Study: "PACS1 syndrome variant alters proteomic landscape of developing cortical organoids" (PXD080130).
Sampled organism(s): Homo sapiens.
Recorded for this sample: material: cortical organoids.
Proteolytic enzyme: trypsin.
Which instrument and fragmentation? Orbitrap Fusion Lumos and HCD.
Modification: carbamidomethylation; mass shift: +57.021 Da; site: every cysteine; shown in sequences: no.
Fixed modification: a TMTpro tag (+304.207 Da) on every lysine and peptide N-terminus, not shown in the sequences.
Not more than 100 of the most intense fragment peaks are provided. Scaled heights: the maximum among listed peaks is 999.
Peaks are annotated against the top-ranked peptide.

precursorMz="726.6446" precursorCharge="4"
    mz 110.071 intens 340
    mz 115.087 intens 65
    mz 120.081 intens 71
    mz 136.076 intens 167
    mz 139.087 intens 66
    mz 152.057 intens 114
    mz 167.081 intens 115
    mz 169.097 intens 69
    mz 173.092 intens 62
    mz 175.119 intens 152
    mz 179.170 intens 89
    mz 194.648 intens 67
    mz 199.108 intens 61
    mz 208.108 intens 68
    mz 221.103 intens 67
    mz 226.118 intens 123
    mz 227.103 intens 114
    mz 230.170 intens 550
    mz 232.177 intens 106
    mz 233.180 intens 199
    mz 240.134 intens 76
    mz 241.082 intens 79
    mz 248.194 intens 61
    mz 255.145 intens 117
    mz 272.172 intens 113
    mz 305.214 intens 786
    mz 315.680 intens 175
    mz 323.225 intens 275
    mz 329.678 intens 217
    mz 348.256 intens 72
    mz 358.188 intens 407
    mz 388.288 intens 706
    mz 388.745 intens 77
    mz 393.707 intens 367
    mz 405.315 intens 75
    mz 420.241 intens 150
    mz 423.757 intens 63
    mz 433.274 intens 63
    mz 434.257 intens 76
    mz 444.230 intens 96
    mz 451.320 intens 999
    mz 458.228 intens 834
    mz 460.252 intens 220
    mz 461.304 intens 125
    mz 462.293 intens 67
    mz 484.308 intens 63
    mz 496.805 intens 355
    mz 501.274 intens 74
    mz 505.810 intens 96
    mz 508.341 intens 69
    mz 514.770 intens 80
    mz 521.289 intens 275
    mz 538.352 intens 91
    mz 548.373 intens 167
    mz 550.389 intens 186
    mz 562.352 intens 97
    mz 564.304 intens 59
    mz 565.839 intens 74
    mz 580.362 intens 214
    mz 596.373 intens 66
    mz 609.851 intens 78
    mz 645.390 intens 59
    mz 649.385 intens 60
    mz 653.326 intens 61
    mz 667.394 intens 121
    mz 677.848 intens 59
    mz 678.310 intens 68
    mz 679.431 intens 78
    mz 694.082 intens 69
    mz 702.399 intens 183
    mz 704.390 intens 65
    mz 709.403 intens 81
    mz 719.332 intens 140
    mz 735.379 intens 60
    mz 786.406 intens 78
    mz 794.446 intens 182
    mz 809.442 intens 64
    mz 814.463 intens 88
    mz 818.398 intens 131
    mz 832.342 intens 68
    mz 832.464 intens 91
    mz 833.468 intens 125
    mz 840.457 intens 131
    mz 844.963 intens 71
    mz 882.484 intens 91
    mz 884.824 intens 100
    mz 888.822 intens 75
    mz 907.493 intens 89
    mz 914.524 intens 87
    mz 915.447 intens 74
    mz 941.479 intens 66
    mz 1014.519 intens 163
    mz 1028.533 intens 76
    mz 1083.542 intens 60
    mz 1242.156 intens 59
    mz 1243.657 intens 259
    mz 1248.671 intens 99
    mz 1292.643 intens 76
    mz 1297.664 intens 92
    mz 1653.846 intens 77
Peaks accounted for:
120.081 → immonium F
305.214 → intact tag
420.241 → b(1)
451.320 → y(1)
462.293 → b(3)^2
496.805 → b(4)-98^2
562.352 → y(2)-18
580.362 → y(2)
609.851 → b(6)-98^2
649.385 → y(3)-18
667.394 → y(3)
794.446 → y(8)^2
814.463 → y(4)
907.493 → y(10)^2
Proposed peptides:
1) DKAS(+79.97)PEPEKDFSEK (prob. 99%)
Monoisotopic mass: 2902.5471 Da
Error: +0.7 ppm
Share of listed intensity explained: 23%
From protein: MYND-type zinc finger-containing chromatin reader ZMYND8 (ZMYND8, Q9ULU4)
Organism: Homo sapiens
Measured neutral mass: 2902.549 Da
Order taken from the database: K2-A3, P5-E6, P7-D10